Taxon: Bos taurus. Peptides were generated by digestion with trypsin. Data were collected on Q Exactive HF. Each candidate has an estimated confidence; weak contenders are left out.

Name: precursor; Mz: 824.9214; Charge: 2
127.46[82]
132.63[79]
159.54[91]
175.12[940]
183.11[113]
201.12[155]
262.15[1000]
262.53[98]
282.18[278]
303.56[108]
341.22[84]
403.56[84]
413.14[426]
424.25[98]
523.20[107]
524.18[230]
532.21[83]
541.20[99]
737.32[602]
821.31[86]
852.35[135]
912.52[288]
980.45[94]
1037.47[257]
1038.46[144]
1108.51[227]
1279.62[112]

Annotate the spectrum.
175.12 y1 +R, 262.15 y2 +S, 413.14 y3 +C[+47.9847], 541.20 y4 +Q, 737.32 y6 +PV, 852.35 y7 +D, 980.45 y8 +K, 1037.47 y9 +G, 1108.51 y10 +A, 201.12 b2 +VT, 912.52 b10, 523.20 y4-18, 524.18 y4-17, 183.11 b2-18, 282.18 b3-18, 341.22 int VAGL

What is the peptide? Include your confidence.
VTVAGLAGKDPVQC[+47.9847]SR - 0.85

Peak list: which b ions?
b2 and b10.